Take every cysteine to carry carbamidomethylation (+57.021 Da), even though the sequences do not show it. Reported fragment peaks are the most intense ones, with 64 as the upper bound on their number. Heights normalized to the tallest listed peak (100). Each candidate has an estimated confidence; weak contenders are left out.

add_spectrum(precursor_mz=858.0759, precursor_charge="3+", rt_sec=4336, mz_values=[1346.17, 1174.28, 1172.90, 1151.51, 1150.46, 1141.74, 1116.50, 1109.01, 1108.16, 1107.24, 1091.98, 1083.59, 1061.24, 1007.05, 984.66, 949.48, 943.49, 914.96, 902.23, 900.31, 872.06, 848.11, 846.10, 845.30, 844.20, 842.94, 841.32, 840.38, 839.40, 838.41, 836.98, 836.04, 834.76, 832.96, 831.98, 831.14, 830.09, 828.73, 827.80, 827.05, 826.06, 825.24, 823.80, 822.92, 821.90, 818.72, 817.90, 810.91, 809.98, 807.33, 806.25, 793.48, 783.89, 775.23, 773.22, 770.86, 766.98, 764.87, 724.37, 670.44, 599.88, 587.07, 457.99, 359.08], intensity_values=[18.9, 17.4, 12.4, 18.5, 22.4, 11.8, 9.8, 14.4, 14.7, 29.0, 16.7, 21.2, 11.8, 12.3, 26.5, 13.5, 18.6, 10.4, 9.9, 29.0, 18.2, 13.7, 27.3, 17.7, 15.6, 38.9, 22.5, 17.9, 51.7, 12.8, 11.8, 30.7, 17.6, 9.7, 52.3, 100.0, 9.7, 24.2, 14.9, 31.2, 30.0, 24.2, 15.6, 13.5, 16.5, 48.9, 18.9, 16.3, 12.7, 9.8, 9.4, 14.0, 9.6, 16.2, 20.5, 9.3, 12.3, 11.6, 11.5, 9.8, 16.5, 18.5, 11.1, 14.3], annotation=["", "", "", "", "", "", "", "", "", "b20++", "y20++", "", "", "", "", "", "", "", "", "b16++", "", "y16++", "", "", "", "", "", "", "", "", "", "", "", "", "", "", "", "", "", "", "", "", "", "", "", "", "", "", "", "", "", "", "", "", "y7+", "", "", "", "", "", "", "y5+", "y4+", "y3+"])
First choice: LFEPIYDETDAADGYVSVEVSPR
Estimated probability: 0.80
Also possible: something unlisted (0.20)
Neutral mass: 2571.206 Da

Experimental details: Digestion protease: trypsin. Note that fragmentation was by CID. Fragment masses are of low resolution, good to about 0.5 m/z.